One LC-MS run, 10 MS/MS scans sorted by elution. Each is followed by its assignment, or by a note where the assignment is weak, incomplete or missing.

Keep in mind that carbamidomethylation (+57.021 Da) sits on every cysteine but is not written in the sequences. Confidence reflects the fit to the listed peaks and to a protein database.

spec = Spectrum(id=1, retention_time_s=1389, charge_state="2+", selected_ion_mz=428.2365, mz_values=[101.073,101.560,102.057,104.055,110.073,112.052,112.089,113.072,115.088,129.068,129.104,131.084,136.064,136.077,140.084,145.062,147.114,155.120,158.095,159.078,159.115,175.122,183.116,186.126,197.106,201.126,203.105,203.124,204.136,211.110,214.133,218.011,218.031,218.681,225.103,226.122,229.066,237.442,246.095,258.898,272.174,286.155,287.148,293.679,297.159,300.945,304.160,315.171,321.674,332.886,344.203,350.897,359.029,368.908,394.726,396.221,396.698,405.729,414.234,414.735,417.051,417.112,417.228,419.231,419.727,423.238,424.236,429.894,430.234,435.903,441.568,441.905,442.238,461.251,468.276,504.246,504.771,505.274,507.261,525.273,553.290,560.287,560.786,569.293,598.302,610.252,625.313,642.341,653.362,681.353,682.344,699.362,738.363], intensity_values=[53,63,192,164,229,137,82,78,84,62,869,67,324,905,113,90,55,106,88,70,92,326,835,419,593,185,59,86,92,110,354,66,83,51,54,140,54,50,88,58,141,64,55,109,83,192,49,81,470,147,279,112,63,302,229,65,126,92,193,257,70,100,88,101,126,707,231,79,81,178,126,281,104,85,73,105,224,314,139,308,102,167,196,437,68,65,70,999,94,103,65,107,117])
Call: GRPQNQR (fair, 70%); something unlisted (speculative, 30%)
Measured neutral mass: 854.458 Da
Peak assignments:
y(5): 642.341
b(2)-NH3: 197.106
y(5)++: 321.674
b(2): 214.133
y(1): 175.122
prec-NH3++: 419.727
b(6): 681.353
b(5): 553.290
prec-H2O++: 419.231
a(6): 653.362
y(3): 417.228
y(1)-NH3: 158.095
Imm-R-NH3: 112.089
y(5)-NH3: 625.313
y(2)-NH3: 286.155
Imm-Q: 101.073

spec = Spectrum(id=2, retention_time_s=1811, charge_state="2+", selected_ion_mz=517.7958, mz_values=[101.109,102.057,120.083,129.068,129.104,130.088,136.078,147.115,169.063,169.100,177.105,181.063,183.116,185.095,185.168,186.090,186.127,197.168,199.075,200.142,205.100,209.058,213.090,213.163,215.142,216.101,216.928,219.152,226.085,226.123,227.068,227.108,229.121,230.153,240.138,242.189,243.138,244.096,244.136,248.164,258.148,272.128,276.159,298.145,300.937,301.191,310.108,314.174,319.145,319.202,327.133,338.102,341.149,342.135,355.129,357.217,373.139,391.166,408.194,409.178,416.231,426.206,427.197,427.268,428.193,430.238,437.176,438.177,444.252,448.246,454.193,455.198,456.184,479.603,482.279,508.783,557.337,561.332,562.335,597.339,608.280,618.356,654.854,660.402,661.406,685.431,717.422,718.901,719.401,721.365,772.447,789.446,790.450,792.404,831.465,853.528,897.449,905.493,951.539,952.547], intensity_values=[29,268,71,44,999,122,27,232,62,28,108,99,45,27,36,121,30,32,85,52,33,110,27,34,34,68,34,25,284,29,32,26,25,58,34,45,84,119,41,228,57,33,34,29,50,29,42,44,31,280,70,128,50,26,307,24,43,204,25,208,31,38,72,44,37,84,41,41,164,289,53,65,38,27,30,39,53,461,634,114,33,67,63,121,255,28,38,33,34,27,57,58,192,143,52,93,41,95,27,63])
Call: KLALECATK isolated at M+1 (good, 90%)
PTMs: only the fixed ones | Elemental formula: C44H80N12O14S | Share of listed intensity explained: 28% | Backbone bonds with an ion: 7 of 8 | From protein: Anaerobic ribonucleoside-triphosphate reductase (nrdD, A0AAW9K2U6) | Protein positions: 375-383 | Measured neutral mass: 1033.577 Da (M+1 peak) | Residues the ladder does not order: E5-C6
Peak assignments:
y(1)-H2O: 129.104
y(3): 319.202
Imm-E: 102.057
y(1): 147.115
y(2): 248.164
y(7): 792.404
y(1)-NH3: 130.088
y(8): 905.493
y(2)-H2O: 230.153
b(2): 242.189
prec-NH3++: 508.783
y(5): 608.280
a(1): 101.109
y(3)-H2O: 301.191
y(6): 721.365

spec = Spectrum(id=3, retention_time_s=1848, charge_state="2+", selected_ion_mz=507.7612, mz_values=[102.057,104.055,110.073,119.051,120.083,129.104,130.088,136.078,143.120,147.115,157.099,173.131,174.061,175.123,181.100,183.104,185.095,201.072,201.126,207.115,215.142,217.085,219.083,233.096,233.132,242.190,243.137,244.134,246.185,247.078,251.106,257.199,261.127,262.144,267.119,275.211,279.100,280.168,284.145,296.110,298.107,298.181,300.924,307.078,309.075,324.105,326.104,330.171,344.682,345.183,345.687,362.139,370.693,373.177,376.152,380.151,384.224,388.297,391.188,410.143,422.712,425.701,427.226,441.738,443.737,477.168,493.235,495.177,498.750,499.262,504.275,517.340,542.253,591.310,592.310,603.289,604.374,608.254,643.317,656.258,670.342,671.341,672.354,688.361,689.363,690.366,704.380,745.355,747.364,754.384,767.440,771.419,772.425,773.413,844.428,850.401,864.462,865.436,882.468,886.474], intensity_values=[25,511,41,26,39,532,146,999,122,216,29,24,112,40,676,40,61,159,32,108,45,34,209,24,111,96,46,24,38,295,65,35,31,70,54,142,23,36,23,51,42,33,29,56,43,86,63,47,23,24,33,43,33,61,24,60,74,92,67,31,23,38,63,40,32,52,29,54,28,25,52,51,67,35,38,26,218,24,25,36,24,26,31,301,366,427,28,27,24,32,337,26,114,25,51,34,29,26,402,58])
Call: MDYSELKK isolated at M+1 (firm, 99%)
PTMs: none | Elemental formula: C44H72N10O15S | Share of listed intensity explained: 48% | Backbone bonds with an ion: 7 of 7 | From protein: Uncharacterized protein (RAK27_14960, A0AAW9K5F7) | Protein positions: 1-8 | Measured neutral mass: 1013.508 Da (M+1 peak) | Residues the ladder does not order: none
Peak assignments:
Imm-Y: 136.078
y(1)-H2O: 129.104
Imm-M: 104.055
y(7): 882.468
y(6): 767.440
b(2): 247.078
y(5): 604.374
y(1): 147.115
a(2): 219.083
y(1)-NH3: 130.088
y(2): 275.211
y(3): 388.297
y(6)++: 384.224
int YSE: 380.151
int DYSE: 495.177
y(4): 517.340
int SEL: 330.171
int YSE-H2O: 362.139
y(7)++: 441.738
y(2)-H2O: 257.199
b(3): 410.143
int YSEL: 493.235
y(7)-H2O: 864.462
prec-NH3++: 498.750
y(7)-NH3: 865.436
Imm-E: 102.057

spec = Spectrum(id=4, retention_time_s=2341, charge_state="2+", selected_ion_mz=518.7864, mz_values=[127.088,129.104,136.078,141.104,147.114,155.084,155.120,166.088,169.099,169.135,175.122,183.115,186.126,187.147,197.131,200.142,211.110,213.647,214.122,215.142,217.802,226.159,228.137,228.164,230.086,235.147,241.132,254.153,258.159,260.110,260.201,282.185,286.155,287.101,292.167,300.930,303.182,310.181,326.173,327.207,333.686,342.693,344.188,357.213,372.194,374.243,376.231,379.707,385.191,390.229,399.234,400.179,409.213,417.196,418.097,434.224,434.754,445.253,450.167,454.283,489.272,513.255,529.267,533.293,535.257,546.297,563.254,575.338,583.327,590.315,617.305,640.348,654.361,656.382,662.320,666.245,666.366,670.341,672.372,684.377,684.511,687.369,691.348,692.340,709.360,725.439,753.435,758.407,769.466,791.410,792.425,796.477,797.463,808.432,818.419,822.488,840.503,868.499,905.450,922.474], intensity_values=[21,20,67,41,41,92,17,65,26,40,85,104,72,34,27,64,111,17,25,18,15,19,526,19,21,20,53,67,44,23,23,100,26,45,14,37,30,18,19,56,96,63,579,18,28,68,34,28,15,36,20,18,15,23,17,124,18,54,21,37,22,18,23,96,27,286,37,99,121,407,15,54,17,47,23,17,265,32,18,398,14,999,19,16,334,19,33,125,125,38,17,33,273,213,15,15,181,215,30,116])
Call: INVYGDNLK isolated at M+1 (firm, 99%)
PTMs: none | Elemental formula: C46H74N12O15 | Share of listed intensity explained: 26% | Backbone bonds with an ion: 8 of 8 | From protein: YtxH domain-containing protein (RAK27_12110, A0AAW9JV24) | Protein positions: 85-93 | Measured neutral mass: 1035.558 Da (M+1 peak) | Residues the ladder does not order: none
Peak assignments:
b(2): 228.137
y(6): 709.360
y(5): 546.297
y(7): 808.432
y(8): 922.474
b(2)-NH3: 211.110
y(3): 374.243
Imm-Y: 136.078
a(2): 200.142
b(3): 327.207
int GDN: 287.101
y(1): 147.114
y(7)-NH3: 791.410
y(8)-NH3: 905.450
y(2): 260.201
y(5)-NH3: 529.267
b(6): 662.320
y(4): 489.272
int YGDN: 450.167
y(1)-H2O: 129.104
y(6)-H2O: 691.348
y(3)-NH3: 357.213
b(3)-NH3: 310.181
y(6)-NH3: 692.340

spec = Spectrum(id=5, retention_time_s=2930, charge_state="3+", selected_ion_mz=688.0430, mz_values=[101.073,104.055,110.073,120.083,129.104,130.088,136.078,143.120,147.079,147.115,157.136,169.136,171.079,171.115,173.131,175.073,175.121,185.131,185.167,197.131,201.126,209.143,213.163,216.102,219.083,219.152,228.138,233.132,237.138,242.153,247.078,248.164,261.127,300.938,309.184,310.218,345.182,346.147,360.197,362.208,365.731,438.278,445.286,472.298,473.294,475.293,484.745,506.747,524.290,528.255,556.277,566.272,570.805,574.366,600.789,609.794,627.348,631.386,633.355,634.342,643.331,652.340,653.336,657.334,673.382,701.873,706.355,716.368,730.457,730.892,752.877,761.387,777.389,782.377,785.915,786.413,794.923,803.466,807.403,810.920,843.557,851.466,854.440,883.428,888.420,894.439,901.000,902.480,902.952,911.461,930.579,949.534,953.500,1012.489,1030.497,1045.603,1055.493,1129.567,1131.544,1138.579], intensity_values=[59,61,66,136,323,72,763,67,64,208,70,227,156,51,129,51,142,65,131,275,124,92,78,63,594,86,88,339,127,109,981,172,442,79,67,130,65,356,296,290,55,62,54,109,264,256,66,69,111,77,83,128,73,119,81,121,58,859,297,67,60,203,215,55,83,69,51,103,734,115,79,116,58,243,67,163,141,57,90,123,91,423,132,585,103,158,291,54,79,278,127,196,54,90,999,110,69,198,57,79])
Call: YPVIQDGDKDSIVGVINTK isolated at M+1 (firm, 99%)
PTMs: none | Elemental formula: C91H149N23O31 | Share of listed intensity explained: 45% | Backbone bonds with an ion: 17 of 18 | From protein: Hemolysin family protein (RAK27_15565, A0AAW9JWR3) | Protein positions: 251-269 | Measured neutral mass: 2061.107 Da (M+1 peak) | Residues the ladder does not order: G7-D8
Peak assignments:
y(6): 631.386
Imm-Y: 136.078
y(7): 730.457
b(2): 261.127
y(16)++: 851.466
a(2): 233.132
y(1)-H2O: 129.104
y(18)+++: 633.355
b(3): 360.197
y(17)++: 901.000
y(3): 362.208
y(4): 475.293
y(1): 147.115
y(18)++: 949.534
y(2): 248.164
y(15)-NH3++: 786.413
y(15)++: 794.923
int PVI: 310.218
b(10)++: 566.272
y(9): 930.579
b(11)++: 609.794
y(5): 574.366
y(14)++: 730.892
y(10): 1045.603
b(8): 888.420
b(6): 716.368
y(13)++: 673.382
b(11)-H2O++: 600.789
y(1)-NH3: 130.088
y(15)-H2O++: 785.915
y(3)-NH3: 345.182
int PVIQ: 438.278
Imm-Q: 101.073
b(10): 1131.544
y(7)++: 365.731
b(12)-H2O++: 657.334

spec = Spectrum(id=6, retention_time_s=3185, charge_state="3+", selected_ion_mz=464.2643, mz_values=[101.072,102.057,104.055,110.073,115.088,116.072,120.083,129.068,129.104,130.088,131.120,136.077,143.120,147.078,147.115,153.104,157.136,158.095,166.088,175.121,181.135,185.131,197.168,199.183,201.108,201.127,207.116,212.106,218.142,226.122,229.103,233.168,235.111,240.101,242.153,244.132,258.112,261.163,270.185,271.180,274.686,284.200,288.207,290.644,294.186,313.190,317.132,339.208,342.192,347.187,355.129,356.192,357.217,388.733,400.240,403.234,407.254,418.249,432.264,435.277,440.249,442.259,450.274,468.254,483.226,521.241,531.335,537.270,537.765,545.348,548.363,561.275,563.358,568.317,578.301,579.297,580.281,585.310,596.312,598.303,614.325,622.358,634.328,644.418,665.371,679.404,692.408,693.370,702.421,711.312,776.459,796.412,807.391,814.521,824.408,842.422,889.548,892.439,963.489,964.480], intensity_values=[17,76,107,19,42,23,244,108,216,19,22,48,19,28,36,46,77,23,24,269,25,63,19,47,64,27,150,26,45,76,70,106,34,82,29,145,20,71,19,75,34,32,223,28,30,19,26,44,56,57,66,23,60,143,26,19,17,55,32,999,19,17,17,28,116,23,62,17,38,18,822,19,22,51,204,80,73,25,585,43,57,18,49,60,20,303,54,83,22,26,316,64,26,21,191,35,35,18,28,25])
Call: EQDKLPMIFIR isolated at M+1 (firm, 99%)
PTMs: none | Elemental formula: C63H104N16O17S | Share of listed intensity explained: 69% | Backbone bonds with an ion: 8 of 10 | From protein: HpcH/HpaI aldolase/citrate lyase family protein (RAK27_13175, A0AAW9JWD8) | Protein positions: 111-121 | Measured neutral mass: 1389.771 Da (M+1 peak) | Residues the ladder does not order: E1-Q2, D3-K4
Peak assignments:
y(3): 435.277
y(4): 548.363
b(5)-H2O: 596.312
y(6): 776.459
y(5): 679.404
y(1): 175.121
Imm-F: 120.083
y(2): 288.207
b(7)-H2O: 824.408
int DK: 244.132
y(6)++: 388.733
b(4)-H2O: 483.226
Imm-M: 104.055
int IF-CO: 233.168
b(6)-H2O: 693.370
b(2)-H2O: 240.101
a(1): 102.057
y(2)-NH3: 271.180
int IF: 261.163
int PM: 229.103
b(3)-H2O: 355.129
int PM-CO: 201.108
y(4)-NH3: 531.335
int DKL: 357.217
b(6)-H2O++: 347.187
b(5): 614.325
int LPM: 342.192
y(3)-NH3: 418.249
y(3)++: 218.142
b(7): 842.422
y(7): 889.548
y(4)++: 274.686
b(6)++: 356.192
y(1)-NH3: 158.095
b(2): 258.112
y(10)-NH3++: 622.358
Imm-Q: 101.072

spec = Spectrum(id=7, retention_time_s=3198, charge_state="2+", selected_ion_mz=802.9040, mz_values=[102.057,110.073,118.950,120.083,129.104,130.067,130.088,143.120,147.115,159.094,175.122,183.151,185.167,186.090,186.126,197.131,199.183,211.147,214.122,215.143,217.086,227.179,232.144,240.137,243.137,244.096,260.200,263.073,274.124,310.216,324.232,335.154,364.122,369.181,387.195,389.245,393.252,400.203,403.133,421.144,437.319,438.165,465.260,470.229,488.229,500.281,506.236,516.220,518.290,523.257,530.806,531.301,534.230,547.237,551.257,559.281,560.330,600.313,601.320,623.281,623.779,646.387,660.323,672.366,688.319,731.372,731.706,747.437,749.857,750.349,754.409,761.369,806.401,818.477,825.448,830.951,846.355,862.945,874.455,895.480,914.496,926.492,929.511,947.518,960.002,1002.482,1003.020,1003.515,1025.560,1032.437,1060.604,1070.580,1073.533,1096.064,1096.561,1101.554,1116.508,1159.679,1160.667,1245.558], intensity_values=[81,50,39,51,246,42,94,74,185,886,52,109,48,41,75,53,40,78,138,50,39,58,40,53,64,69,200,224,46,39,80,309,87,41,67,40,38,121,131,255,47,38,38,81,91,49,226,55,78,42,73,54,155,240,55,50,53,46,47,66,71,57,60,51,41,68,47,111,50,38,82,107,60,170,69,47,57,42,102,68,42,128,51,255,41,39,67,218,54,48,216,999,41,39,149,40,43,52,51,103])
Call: M[Oxidation]DTGIPVITIPDCR isolated at M+1 (firm, 99%)
PTMs: oxidation on M1 | Elemental formula: C67H114N18O23S2 | Share of listed intensity explained: 32% | Backbone bonds with an ion: 10 of 13 | From protein: D-alanine aminotransferase (dat, A0AAW9K5R7) | Protein positions: 127-140 | Measured neutral mass: 1603.793 Da (M+1 peak) | Residues the ladder does not order: M1-D2, P6-V7, P11-D12
Peak assignments:
y(9): 1070.580
y(2): 335.154
b(4): 421.144
y(4): 547.237
a(5): 506.236
b(2): 263.073
b(5): 534.230
b(4)-H2O: 403.133
y(6): 761.369
y(7): 874.455
b(3): 364.122
b(5)-CH4SO: 470.229
int DTGI: 387.195
y(5): 660.323
b(5)-H2O: 516.220
y(1): 175.122
int IPV: 310.216

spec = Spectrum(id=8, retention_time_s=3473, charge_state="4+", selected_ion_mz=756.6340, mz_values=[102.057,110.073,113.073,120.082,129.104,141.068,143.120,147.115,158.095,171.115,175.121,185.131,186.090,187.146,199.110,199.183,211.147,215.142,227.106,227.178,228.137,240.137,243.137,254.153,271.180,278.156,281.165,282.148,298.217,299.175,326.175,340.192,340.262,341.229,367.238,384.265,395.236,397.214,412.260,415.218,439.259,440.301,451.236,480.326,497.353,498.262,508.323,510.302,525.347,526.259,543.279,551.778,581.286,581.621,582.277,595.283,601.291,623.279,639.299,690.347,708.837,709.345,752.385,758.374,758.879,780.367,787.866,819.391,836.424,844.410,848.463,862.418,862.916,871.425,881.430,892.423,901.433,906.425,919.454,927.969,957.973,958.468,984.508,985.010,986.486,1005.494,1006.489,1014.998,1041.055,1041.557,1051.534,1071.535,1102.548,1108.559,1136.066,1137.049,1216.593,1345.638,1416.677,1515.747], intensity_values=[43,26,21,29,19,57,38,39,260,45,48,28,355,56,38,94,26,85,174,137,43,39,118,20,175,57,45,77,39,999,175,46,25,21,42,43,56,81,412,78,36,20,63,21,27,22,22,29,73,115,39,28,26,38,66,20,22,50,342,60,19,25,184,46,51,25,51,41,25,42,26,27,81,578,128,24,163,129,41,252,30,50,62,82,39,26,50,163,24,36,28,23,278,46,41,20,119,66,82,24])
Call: IEIAQEADHVHTDDINLGGLELGMFER isolated at M+1 (firm, 99%)
PTMs: none | Elemental formula: C130H204N36O45S | Share of listed intensity explained: 26% | Backbone bonds with an ion: 13 of 26 | Measured neutral mass: 3022.507 Da (M+1 peak) | Residues the ladder does not order: I1-E2, I3-D14, F25-E26
Peak assignments:
y(5): 639.299
y(1)-NH3: 158.095
y(6): 752.385
b(16)++: 901.433
b(19)++: 1014.998
y(7): 881.430
b(2): 243.137
a(2): 215.142
y(4): 582.277
y(3): 451.236
b(14)++: 787.866
b(19)-NH3++: 1006.489
b(17)++ iso1: 958.468
y(1): 175.121
y(10): 1108.559
Imm-E: 102.057
int LGG: 228.137
b(15)++: 844.410
b(21)++: 1136.066
b(18)++: 986.486
b(17)++: 957.973
Imm-F: 120.082
y(9): 1051.534
Imm-H: 110.073
b(16)-H2O++: 892.423
b(20)++: 1071.535
b(16)+++: 601.291

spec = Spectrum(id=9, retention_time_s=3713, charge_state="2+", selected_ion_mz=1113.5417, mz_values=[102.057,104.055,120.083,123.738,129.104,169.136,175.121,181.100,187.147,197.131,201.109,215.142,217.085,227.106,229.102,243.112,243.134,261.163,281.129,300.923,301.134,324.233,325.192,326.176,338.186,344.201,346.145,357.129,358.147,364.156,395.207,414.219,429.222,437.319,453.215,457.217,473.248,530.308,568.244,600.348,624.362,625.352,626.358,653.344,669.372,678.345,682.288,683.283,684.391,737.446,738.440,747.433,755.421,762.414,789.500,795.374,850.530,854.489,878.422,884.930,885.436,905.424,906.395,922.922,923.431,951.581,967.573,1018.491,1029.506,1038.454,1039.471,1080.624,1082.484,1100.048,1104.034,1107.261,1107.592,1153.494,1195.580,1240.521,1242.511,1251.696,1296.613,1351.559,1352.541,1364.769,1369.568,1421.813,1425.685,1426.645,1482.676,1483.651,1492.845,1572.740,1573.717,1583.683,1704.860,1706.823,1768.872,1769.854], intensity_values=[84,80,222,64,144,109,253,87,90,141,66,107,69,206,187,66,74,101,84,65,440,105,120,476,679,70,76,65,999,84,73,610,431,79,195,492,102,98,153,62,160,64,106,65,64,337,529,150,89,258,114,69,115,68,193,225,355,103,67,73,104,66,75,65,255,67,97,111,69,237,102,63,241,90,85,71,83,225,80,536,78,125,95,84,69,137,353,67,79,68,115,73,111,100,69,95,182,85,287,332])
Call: MPEVPVFETIGM[Oxidation]AEPWGYR isolated at M+1 (firm, 99%)
PTMs: oxidation on M12 | Elemental formula: C102H149N23O29S2 | Share of listed intensity explained: 38% | Backbone bonds with an ion: 13 of 18 | From protein: 23S rRNA (Uracil(1939)-C(5))-methyltransferase RlmD (rlmD, A0AAW9JQC8) | Protein positions: 116-134 | Measured neutral mass: 2225.069 Da (M+1 peak) | Residues the ladder does not order: M1-P2, P5-V6, G11-M12, A13-E14, P15-W16
Peak assignments:
b(3): 358.147
y(2): 338.186
b(4): 457.217
int PEV: 326.176
a(4): 429.222
y(5): 678.345
y(15): 1768.872
y(1): 175.121
y(9): 1082.484
Imm-F: 120.083
b(2): 229.102
y(15)-CH4SO: 1704.860
y(9)-CH4SO: 1018.491
y(15)++ iso1: 885.436
int PVFE: 473.248
y(13): 1572.740
y(11): 1296.613
prec-H2O++: 1104.034
Imm-E: 102.057
Imm-M: 104.055
y(10): 1195.580
y(12): 1425.685
y(3): 395.207
y(15)++: 884.930
int PVF: 344.201
y(7): 878.422
a(2): 201.109
b(6): 653.344
int PEVPVF: 669.372

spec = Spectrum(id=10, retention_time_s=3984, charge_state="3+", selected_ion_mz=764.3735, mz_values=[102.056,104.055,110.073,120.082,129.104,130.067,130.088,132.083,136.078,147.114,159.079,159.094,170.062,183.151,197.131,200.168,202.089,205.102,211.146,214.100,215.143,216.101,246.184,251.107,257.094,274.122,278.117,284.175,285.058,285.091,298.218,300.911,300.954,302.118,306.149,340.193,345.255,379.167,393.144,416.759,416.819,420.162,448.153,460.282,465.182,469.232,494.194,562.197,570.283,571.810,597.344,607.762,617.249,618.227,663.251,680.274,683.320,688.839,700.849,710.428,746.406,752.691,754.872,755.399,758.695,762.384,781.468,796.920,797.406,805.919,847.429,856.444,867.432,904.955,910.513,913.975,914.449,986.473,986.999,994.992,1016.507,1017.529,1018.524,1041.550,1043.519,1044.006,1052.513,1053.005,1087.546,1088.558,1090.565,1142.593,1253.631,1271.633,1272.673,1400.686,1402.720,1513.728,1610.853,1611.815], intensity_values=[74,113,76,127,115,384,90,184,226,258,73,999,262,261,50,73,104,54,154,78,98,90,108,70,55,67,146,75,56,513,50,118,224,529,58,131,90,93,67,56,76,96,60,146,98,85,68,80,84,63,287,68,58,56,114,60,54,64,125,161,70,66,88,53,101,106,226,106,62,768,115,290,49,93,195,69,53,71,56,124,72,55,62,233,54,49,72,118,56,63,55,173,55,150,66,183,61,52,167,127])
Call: WDYNTPIEETMEALHDVVK isolated at M+1 (firm, 99%)
PTMs: none | Elemental formula: C102H152N24O34S | Share of listed intensity explained: 62% | Backbone bonds with an ion: 17 of 18 | From protein: Aldo/keto reductase (RAK27_17300, A0AAW9K0N8) | Protein positions: 131-149 | Measured neutral mass: 2290.099 Da (M+1 peak) | Residues the ladder does not order: P6-I7
Peak assignments:
Imm-W: 159.094
y(14)++: 805.919
b(2): 302.118
y(15)++: 856.444
y(5): 597.344
int PI-CO: 183.151
y(1): 147.114
y(9): 1041.550
Imm-Y: 136.078
y(7): 781.468
y(8): 910.513
y(12): 1400.686
y(10): 1142.593
y(6): 710.428
int PI: 211.146
y(11): 1271.633
int YN: 278.117
y(4): 460.282
int PIE: 340.193
y(12)++: 700.849
y(17)++: 994.992
y(15)-H2O++: 847.429
y(1)-H2O: 129.104
b(5)-NH3: 663.251
Imm-M: 104.055
y(2): 246.184
y(14)-H2O++: 796.920
b(3): 465.182
y(16)-NH3++: 904.955
int YNT: 379.167
y(3): 345.255
int NT: 216.101
y(1)-NH3: 130.088
int PIEE: 469.232
int PIEET: 570.283
b(4)-NH3: 562.197
Imm-H: 110.073
Imm-E: 102.056
y(18)++: 1052.513
y(17)-NH3++: 986.473
int DYNT: 494.194
int DYN: 393.144
a(2): 274.122
y(10)++: 571.810
y(14)-NH3++: 797.406
b(5): 680.274
y(11)-H2O: 1253.631
y(18)-H2O++: 1043.519
y(18)-NH3++: 1044.006

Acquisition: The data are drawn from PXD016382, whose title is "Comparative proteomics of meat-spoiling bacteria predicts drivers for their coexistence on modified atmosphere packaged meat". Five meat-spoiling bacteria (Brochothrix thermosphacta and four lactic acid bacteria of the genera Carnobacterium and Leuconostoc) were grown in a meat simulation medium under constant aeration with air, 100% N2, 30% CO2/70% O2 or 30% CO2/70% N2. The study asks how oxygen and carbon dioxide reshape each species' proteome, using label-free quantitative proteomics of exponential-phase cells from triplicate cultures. The sample: material: bacterial cells; medium: meat simulation medium; time: exponential growth phase. Protein cleavage by trypsin. How were the spectra acquired? On Q Exactive HF-X, using HCD.